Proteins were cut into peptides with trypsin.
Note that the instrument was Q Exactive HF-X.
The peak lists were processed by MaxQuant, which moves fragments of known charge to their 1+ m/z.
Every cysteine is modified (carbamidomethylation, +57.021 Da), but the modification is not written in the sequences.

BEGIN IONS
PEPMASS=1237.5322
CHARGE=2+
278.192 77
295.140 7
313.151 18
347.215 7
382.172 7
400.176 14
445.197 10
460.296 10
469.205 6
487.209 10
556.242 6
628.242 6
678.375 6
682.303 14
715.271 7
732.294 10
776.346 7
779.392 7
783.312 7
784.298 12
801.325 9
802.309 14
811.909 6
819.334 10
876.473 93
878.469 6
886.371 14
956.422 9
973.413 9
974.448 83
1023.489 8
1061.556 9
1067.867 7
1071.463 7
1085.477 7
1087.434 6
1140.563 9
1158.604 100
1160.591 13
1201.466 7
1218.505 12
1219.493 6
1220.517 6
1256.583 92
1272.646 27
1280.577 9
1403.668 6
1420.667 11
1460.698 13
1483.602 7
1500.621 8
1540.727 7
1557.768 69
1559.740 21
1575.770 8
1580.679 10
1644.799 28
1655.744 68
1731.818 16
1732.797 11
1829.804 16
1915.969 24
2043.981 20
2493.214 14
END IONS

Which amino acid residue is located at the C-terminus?
Arginine, written R.

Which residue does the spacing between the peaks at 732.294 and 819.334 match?
The difference is 87.040, which corresponds to serine (S), residue mass 87.032.

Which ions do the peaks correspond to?
278.192 [y2], 295.140 [int. PSQ-18], 313.151 [int. PSQ], 347.215 [y3-98], 445.197 [y3], 460.296 [y4-98], 628.242 [b6-17], 678.375 [y6-98], 715.271 [b7-17], 732.294 [b7], 776.346 [y6], 779.392 [y15-98^2], 801.325 [b8-18], 802.309 [b8-17], 819.334 [b8], 876.473 [y8-98], 973.413 [b10], 974.448 [y8], 1061.556 [y10-98], 1071.463 [y20^2], 1085.477 [y9-17], 1087.434 [b11-17], 1158.604 [y11-98], 1201.466 [b12-17], 1218.505 [b12], 1256.583 [y11], 1272.646 [y12-98], 1460.698 [y14-98], 1483.602 [b15-17], 1500.621 [b15], 1557.768 [y15-98], 1644.799 [y16-98], 1655.744 [y15], 1731.818 [y17-98], 1829.804 [y17], 2043.981 [y20-98]

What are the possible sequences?
MNSPSQSSPGMNPGQPTSMLS(ph)PR(+6) (prob. 0.99)

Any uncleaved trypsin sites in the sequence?
Zero missed sites.

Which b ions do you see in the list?
b7, b8, b10, b12 and b15.

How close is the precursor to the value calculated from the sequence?
Calculated m/z 1237.5339 implies an error of -1.4 ppm.

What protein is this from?
Nuclear receptor coactivator 2 (NCOA2, Q15596), residues 467 to 489.